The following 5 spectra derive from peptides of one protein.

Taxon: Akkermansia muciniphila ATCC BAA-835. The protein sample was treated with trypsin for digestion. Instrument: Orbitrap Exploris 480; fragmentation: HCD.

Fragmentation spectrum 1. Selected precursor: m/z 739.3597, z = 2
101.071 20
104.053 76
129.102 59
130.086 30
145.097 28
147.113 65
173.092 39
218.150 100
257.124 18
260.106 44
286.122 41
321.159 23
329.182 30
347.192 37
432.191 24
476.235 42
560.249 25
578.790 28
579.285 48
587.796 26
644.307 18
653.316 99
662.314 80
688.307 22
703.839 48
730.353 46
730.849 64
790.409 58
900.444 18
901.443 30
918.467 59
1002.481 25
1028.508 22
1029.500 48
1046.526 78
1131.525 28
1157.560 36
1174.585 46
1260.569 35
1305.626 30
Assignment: ATMQQQKWEEAK (prob. 0.99)
Annotation:
101.071 20 Q immonium
104.053 76 M immonium
129.102 59 y1-H2O
130.086 30 y1-NH3
145.097 28 a2
147.113 65 y1
173.092 39 b2
218.150 100 y2
257.124 18 int QQ
260.106 44 int MQ
286.122 41 b3-H2O
321.159 23 none
329.182 30 y3-H2O
347.192 37 y3
432.191 24 b4
476.235 42 y4
560.249 25 b5
578.790 28 y9-H2O 2+
579.285 48 y9-NH3 2+
587.796 26 y9 2+
644.307 18 y5-H2O
653.316 99 y10 2+
662.314 80 y5
688.307 22 b6
703.839 48 y11 2+
730.353 46 parent-H2O 2+
730.849 64 parent-NH3 2+
790.409 58 y6
900.444 18 none
901.443 30 y7-NH3
918.467 59 y7
1002.481 25 b8
1028.508 22 y8-H2O
1029.500 48 y8-NH3
1046.526 78 y8
1131.525 28 b9
1157.560 36 y9-NH3
1174.585 46 y9
1260.569 35 b10
1305.626 30 y10

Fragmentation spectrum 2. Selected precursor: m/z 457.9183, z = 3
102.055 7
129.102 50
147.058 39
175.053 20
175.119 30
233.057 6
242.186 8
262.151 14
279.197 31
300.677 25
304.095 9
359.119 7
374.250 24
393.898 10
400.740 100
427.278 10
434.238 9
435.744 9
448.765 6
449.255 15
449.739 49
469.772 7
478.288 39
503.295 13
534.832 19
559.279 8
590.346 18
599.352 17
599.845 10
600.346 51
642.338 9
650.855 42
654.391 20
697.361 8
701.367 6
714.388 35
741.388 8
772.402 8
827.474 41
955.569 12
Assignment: ACEIKLNPEAKR (prob. 0.99)
Annotation:
102.055 7 E immonium
129.102 50 none
147.058 39 a2
175.053 20 b2
175.119 30 y1
233.057 6 int CE
242.186 8 int IK
262.151 14 none
279.197 31 none
300.677 25 y5 2+
304.095 9 b3
359.119 7 none
374.250 24 y3
393.898 10 none
400.740 100 none
427.278 10 none
434.238 9 y11 3+
435.744 9 none
448.765 6 none
449.255 15 none
449.739 49 none
469.772 7 y8-NH3 2+
478.288 39 y8 2+
503.295 13 y4
534.832 19 y9 2+
559.279 8 none
590.346 18 y10-H2O 2+
599.352 17 y10 2+
599.845 10 none
600.346 51 y5
642.338 9 y11-NH3 2+
650.855 42 y11 2+
654.391 20 none
697.361 8 y6-NH3
701.367 6 none
714.388 35 y6
741.388 8 none
772.402 8 b7
827.474 41 y7
955.569 12 y8

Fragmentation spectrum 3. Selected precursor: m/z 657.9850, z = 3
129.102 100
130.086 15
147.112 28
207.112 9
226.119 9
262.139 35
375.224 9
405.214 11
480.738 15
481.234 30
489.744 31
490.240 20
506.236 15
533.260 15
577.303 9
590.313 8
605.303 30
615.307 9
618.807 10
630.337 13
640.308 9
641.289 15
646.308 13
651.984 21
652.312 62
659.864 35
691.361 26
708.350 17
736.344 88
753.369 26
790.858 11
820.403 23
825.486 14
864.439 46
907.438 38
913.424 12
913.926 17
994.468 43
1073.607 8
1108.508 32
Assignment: SFRDVMKNSSETNTLDK (prob. 0.99)
Annotation:
129.102 100 y1-H2O
130.086 15 y1-NH3
147.112 28 y1
207.112 9 a2
226.119 9 none
262.139 35 y2
375.224 9 y3
405.214 11 none
480.738 15 b8-H2O 2+
481.234 30 b8-NH3 2+
489.744 31 b8 2+
490.240 20 none
506.236 15 b4
533.260 15 b9 2+
577.303 9 none
590.313 8 y5
605.303 30 b5
615.307 9 none
618.807 10 y11 2+
630.337 13 none
640.308 9 none
641.289 15 none
646.308 13 none
651.984 21 parent-H2O 3+
652.312 62 parent-NH3 3+
659.864 35 none
691.361 26 y6
708.350 17 a6
736.344 88 b6
753.369 26 none
790.858 11 b14-NH3 2+
820.403 23 y7
825.486 14 none
864.439 46 b7
907.438 38 y8
913.424 12 b16 2+
913.926 17 b16 2+ isotope
994.468 43 y9
1073.607 8 none
1108.508 32 y10

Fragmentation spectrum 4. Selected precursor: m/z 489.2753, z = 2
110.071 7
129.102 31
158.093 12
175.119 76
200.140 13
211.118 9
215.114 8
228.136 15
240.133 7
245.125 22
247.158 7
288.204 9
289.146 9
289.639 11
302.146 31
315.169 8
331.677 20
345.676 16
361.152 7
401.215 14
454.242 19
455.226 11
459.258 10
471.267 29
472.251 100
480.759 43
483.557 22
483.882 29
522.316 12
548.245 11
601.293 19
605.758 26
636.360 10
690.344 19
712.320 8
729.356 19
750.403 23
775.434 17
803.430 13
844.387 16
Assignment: ARNNPHIR (prob. 0.99)
Annotation:
110.071 7 H immonium
129.102 31 none
158.093 12 y1-NH3
175.119 76 y1
200.140 13 none
211.118 9 b2-NH3
215.114 8 none
228.136 15 none
240.133 7 none
245.125 22 none
247.158 7 none
288.204 9 y2
289.146 9 none
289.639 11 none
302.146 31 none
315.169 8 none
331.677 20 none
345.676 16 b6 2+
361.152 7 none
401.215 14 none
454.242 19 none
455.226 11 none
459.258 10 none
471.267 29 none
472.251 100 none
480.759 43 parent-NH3 2+
483.557 22 none
483.882 29 none
522.316 12 y4
548.245 11 none
601.293 19 none
605.758 26 none
636.360 10 y5
690.344 19 b6
712.320 8 none
729.356 19 none
750.403 23 y6
775.434 17 a7
803.430 13 b7
844.387 16 none
Apparently also in the isolation window: QKDGGHDQEAPRE [z=3] - y3 (401.215), y4 (472.251), y5 (601.293), y6 (729.356), y7 (844.387)

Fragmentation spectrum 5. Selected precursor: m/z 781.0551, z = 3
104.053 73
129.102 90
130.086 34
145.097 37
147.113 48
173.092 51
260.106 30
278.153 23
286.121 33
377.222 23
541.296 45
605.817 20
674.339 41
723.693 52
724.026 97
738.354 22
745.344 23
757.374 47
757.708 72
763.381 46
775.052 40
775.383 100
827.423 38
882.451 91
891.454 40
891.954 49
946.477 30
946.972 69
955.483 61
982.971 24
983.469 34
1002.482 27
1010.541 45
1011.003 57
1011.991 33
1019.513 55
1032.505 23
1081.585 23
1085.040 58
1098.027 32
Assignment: ATMQQQKWEEAKSFRDVMK (prob. 0.99)
Annotation:
104.053 73 M immonium
129.102 90 y1-H2O
130.086 34 y1-NH3
145.097 37 a2
147.113 48 y1
173.092 51 b2
260.106 30 int MQ
278.153 23 y2
286.121 33 b3-H2O
377.222 23 y3
541.296 45 y9 2+
605.817 20 y10 2+
674.339 41 none
723.693 52 y17 3+
724.026 97 y17 3+ isotope
738.354 22 none
745.344 23 none
757.374 47 y18 3+
757.708 72 y18 3+ isotope
763.381 46 y12 2+
775.052 40 parent-H2O 3+
775.383 100 parent-NH3 3+
827.423 38 y13 2+
882.451 91 y7
891.454 40 y14 2+
891.954 49 y14 2+ isotope
946.477 30 y15-H2O 2+
946.972 69 y15-NH3 2+
955.483 61 y15 2+
982.971 24 b16 2+
983.469 34 b16 2+ isotope
1002.482 27 b8
1010.541 45 y8
1011.003 57 y16-NH3 2+
1011.991 33 none
1019.513 55 y16 2+
1032.505 23 b17 2+
1081.585 23 y9
1085.040 58 y17 2+
1098.027 32 b18 2+

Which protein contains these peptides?
Tetratricopeptide repeat protein (Amuc_1443, B2UKZ2).

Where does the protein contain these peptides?
ACEIKLNPEAKR (56-67), ATMQQQKWEEAK (187-198), ATMQQQKWEEAKSFRDVMK (187-205), SFRDVMKNSSETNTLDK (199-215), ARNNPHIR (368-375).

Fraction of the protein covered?
11% (49 of 460 residues).